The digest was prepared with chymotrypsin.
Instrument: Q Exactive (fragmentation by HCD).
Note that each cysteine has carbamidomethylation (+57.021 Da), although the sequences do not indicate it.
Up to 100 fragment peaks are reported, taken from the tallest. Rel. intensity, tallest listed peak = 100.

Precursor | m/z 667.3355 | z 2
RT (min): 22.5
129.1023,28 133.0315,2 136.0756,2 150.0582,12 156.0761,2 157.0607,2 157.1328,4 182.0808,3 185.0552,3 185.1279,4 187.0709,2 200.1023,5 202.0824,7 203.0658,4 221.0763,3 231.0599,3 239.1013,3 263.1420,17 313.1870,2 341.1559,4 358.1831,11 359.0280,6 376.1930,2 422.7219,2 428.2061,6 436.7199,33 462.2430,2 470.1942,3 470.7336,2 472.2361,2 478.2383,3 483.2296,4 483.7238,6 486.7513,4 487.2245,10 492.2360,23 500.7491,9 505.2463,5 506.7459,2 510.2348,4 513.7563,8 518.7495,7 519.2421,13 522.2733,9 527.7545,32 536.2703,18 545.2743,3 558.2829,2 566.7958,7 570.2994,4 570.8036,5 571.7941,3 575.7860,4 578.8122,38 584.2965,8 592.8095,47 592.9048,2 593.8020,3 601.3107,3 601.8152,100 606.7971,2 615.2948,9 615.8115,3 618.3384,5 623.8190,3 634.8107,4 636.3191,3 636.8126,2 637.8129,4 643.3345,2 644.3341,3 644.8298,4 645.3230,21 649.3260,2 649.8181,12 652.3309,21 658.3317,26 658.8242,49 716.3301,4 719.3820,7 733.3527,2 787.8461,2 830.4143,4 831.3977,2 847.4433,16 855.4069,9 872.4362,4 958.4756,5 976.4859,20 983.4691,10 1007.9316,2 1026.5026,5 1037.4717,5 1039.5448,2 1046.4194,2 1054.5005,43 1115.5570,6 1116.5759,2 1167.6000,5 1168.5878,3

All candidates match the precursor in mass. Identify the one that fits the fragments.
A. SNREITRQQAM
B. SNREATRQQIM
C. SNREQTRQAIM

SNREQTRQAIM, choice C. The b and y ions that match come to 9 for A, 12 for B and 18 for C.

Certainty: very strong, 99%
Peak assignments: y1 at 150.0582, internal AI-CO at 157.1328, b2-NH3 at 185.0552, internal AI at 185.1279, internal QA at 200.1023, b2 at 202.0824, y2 at 263.1420, internal QAI at 313.1870, b3-NH3 at 341.1559, b3 at 358.1831, b7-NH3^2 at 428.2061, b7^2 at 436.7199, y4 at 462.2430, b4-NH3 at 470.1942, b4 at 487.2245, b8-NH3^2 at 492.2360, b8^2 at 500.7491, b9-NH3^2 at 527.7545, b9^2 at 536.2703, y9-NH3^2 at 558.2829, y9^2 at 566.7958, b10-NH3^2 at 584.2965, b10^2 at 592.8095, y5-NH3 at 601.3107, y5 at 618.3384, y10^2 at 623.8190, precursor-H2O^2 at 658.3317, precursor-NH3^2 at 658.8242, b6 at 716.3301, y6 at 719.3820, y7-NH3 at 830.4143, y7 at 847.4433, b7-NH3 at 855.4069, b7 at 872.4362, y8-H2O at 958.4756, y8 at 976.4859, b8-NH3 at 983.4691, b9-NH3 at 1054.5005, y9-NH3 at 1115.5570